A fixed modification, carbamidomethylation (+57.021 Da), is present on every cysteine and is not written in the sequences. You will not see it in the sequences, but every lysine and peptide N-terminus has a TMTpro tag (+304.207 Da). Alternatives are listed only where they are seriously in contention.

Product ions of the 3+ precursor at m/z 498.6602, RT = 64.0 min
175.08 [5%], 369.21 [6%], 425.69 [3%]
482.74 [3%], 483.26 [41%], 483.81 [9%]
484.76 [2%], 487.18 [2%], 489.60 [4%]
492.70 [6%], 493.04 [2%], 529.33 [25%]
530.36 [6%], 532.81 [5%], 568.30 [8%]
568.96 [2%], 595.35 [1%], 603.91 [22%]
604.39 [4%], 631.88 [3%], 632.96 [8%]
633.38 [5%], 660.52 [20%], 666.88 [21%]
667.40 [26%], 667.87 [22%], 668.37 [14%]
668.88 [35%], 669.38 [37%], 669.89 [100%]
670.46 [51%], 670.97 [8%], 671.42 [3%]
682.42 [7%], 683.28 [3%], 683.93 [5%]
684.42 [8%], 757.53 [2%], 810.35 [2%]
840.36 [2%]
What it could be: {"KLDVAALR": "near certain, 99%"}
PTMs: only the fixed ones
Formula: C55[13C]14H122N14[15N]4O17
Precursor error: +0.1 ppm
Intensity explained: 26%
From protein: 3-demethylubiquinone-9 3-methyltransferase (KY5_0286, A0A291Q1D8)
Residues: 144-151
Taxon: Streptomyces formicae
Measured neutral mass: 1492.959 Da
Order not fixed by the main ion series: L2-D3
Matched peaks: 175.08 = y1, 369.21 = b1^2+, 483.26 = b3^2+, 529.33 = y5, 530.36 = y5 isotope, 532.81 = b4^2+, 568.30 = b5^2+, 603.91 = b6^2+, 660.52 = b7^2+, 757.53 = y7

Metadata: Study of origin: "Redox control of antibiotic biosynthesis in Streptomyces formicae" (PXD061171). The sample is from Streptomyces formicae. The sample: material: whole-cell biomass; medium: SFM agar; time: 5 days growth. The digest was prepared with trypsin. Instrument: Orbitrap Eclipse; fragmentation: CID. Fragment tolerance: 0.5 m/z.